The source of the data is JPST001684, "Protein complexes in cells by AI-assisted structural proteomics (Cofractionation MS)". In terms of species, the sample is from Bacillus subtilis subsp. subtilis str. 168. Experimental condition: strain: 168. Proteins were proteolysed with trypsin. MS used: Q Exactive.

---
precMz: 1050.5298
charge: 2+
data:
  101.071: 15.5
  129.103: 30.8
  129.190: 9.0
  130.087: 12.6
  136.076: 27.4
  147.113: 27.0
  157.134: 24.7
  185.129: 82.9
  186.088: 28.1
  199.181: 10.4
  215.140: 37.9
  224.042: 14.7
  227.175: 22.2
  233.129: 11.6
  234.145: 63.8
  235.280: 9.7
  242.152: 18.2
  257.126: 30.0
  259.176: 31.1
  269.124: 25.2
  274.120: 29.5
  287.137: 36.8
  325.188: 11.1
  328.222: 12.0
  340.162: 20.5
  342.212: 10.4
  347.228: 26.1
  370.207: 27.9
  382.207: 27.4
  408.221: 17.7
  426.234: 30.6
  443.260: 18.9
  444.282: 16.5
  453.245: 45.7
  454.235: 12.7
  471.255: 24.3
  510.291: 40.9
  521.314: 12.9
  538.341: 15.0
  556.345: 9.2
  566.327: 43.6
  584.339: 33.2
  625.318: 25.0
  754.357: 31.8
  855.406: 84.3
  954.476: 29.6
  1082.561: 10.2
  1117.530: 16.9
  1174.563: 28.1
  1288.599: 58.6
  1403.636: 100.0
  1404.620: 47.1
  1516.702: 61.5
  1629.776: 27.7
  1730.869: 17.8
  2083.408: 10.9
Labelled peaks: y1 at 147.113 | y2 at 234.145 | y3 at 347.228 | y4 at 510.291 | y5 at 625.318 | y6 at 754.357 | y7 at 855.406 | y8 at 954.476 | y9 at 1117.530 | y10 at 1174.563 | y11 at 1288.599 | y12 at 1403.636 | y13 at 1516.702 | y14 at 1629.776 | y15 at 1730.869 | b2 at 185.129 | b3 at 242.152 | b4 at 370.207 | b5 at 471.255 | b6 at 584.339 | y1-H2O at 129.103 | y1-NH3 at 130.087 | b5-H2O at 453.245 | b5-NH3 at 454.235 | b6-H2O at 566.327 | a2 at 157.134 | a4 at 342.212 | a5 at 443.260 | a6 at 556.345 | internal GQ at 186.088 | internal LI-CO at 199.181 | internal TL at 215.140 | internal LI at 227.175 | internal AGQ at 257.126 | internal GQT-H2O at 269.124 | internal GQT at 287.137 | internal TLI at 328.222 | imm(Q) at 101.071 | imm(Y) at 136.076
Sequences that fit:
- LAGQTLIDNGYVTEDYISK	0.99
PTMs: none
Protein match: Mannitol-specific phosphotransferase enzyme IIA component (mtlF, C0H3V2)
Taxon: Bacillus subtilis
Order not shown by the fragments: L1-A2